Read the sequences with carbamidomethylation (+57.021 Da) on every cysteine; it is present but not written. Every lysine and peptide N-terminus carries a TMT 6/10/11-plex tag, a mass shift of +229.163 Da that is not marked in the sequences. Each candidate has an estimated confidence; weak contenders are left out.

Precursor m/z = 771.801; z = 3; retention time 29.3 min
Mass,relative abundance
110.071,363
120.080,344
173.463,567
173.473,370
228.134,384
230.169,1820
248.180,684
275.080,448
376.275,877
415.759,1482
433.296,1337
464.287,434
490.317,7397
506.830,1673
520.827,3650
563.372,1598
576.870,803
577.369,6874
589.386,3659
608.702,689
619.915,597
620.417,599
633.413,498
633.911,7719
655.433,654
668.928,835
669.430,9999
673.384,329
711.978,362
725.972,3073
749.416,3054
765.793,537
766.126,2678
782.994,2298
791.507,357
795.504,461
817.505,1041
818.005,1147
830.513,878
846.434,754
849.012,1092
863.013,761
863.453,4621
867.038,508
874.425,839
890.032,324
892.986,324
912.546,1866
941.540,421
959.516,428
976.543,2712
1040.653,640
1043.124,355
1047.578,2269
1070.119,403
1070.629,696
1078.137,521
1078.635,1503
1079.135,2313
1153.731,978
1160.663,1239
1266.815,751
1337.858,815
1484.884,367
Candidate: GGKEPLLLALNCVGGK (prob. 0.99)
Modifications: only the fixed ones | Matched intensity: 76% | Bond coverage: 12 of 15 | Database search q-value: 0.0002 | From protein: enoyl-[acyl-carrier-protein] reductase (CTHT_0013250, G0S1D9) | Position in protein: 310-325
Peak labels: {"b9^2": 669.430, "b8^2": 633.911, "y3": 490.317, "b7^2": 577.369, "y6": 863.453, "y4": 589.386, "b6^2": 520.827, "b10^2": 725.972, "y5": 749.416, "y7": 976.543, "precursor-NH3^3": 766.126, "b11^2": 782.994, "y8": 1047.578, "b13^2": 912.546, "cleaved tag": 230.169, "b4^2": 415.759, "y2": 433.296, "y9": 1160.663, "b7": 1153.731, "b4": 830.513, "y1": 376.275, "b9": 1337.858, "b12^2": 863.013, "y6-NH3": 846.434, "b8": 1266.815, "b6": 1040.653, "precursor-H2O^3": 765.793, "internal-NC": 275.080, "b5^2": 464.287, "y7-NH3": 959.516, "internal-LN": 228.134}

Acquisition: Species of origin: Thermochaetoides thermophila. Sample details: strain: CGMCC 3.17990; material: mycelium; medium: CCM medium; time: 3 days growth; temperature: 30, 50 and 55 °C mixed in one TMT set; fraction: 10. Proteins were digested with trypsin. Fragmentation by HCD; spectra measured on Q Exactive Plus.